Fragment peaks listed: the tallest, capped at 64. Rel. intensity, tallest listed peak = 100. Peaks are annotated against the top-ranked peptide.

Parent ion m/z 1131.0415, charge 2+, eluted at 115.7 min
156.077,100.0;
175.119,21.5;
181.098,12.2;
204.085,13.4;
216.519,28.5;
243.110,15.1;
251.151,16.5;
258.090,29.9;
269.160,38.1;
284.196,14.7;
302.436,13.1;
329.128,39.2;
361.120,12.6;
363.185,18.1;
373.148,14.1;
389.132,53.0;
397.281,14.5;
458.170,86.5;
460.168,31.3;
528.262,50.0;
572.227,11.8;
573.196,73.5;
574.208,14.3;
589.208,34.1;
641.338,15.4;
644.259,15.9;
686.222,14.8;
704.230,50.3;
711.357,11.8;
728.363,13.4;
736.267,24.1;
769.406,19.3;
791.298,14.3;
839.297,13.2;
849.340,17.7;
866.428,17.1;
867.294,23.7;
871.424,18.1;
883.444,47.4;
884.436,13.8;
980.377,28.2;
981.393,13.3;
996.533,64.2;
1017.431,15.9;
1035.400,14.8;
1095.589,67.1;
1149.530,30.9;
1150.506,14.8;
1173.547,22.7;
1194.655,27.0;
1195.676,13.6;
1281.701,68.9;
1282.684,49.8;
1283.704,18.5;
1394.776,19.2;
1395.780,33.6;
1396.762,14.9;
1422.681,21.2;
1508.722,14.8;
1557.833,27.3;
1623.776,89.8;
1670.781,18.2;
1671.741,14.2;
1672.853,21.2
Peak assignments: y1 156.08 | y2 269.16 | y4 528.26 | y5 641.34 | y6 769.41 | y7 883.44 | y8 996.53 | y9 1095.59 | y10 1194.66 | y11 1281.70 | y12 1394.78 | y13 1557.83 | y14 1672.85 | b3 389.13 | b4 460.17 | b5 589.21 | b6 704.23 | b7 867.29 | b8 980.38 | y2-H2O 251.15 | y7-NH3 866.43 | b6-H2O 686.22 | a7 839.30 | int. PC[+57.0215] 258.09 | int. PC[+57.0215]A 329.13 | int. PC[+57.0215]AE 458.17 | int. PC[+57.0215]AED 573.20
Candidate: MPC[+57.0215]AEDYLSVVLNQLC[+57.0215]VLH
Confidence: 0.99
Other candidates: nothing close
Formula: C98H157N25O30S3; Precursor error: -0.3 ppm; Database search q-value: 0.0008; Protein's organism: Homo sapiens; Termini: one end was not made by the enzyme; Order not fixed by the main ion series: M1-C3, C16-V17

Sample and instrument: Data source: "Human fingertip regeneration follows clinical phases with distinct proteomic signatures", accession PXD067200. Species of origin: Homo sapiens. Sample conditions: material: wound fluid; clinical group: fingertip amputation wound; treatment: silicone finger cap. The protease here was trypsin. Spectra from Q Exactive HF.